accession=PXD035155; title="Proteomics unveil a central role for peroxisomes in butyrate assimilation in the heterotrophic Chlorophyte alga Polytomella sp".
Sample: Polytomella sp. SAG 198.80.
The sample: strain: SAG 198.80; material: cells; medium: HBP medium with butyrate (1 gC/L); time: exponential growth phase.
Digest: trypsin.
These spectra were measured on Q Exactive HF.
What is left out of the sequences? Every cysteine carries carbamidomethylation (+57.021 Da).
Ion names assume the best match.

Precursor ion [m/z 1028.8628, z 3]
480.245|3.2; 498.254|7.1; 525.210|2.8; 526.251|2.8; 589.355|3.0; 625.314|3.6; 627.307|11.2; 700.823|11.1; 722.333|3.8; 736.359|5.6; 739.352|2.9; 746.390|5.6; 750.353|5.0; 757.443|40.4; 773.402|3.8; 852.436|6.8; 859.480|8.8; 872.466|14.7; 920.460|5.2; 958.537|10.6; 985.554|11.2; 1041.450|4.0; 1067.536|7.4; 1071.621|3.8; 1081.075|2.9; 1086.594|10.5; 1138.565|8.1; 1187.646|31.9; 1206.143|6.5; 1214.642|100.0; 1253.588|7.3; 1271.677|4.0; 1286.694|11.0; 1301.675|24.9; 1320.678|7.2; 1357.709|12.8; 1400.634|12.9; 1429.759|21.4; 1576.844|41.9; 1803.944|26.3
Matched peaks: 589.36 [y5] | 757.44 [y7 +PA] | 872.47 [y8 +D] | 985.55 [y9 +L] | 1086.59 [y10 +T] | 1187.65 [y11 +T] | 773.40 [b7] | 920.46 [b8 +F] | 1067.54 [b9 +F] | 1138.57 [b10 +A] | 1253.59 [b11 +D] | 627.31 [b11^2] | 1400.63 [b12 +M[+15.9949]] | 700.82 [b12^2] | 750.35 [b13^2 +V] | 498.25 [b5-H2O]
Possible peptides:
1. LVSSEKEFFADM[+15.9949]VVEAVTTLDPATLDLK, 0.90
Formula: C138H222N30O47S; Mass error: +1.3 ppm; Explained intensity: 37%; Bonds covered: 13 of 27; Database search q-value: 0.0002; From protein: T-complex protein 1 subunit eta (PPAR00522_LOCUS4952, A0A7S0UPR3); Protein positions: 172-199; Observed mass: 3083.567 Da; Order taken from the database: L1-E7, V14-V17, P22-A23, T24-K28
Apparently also in the isolation window: LGCNPIPGIEEVNIFKDDIVINFVNPR/3 at m/z 1028.20, with 746.39 [y6] | 859.48 [y7] | 958.54 [y8] | 1071.62 [y9] | 1301.68 [y11] | 1576.84 [y13]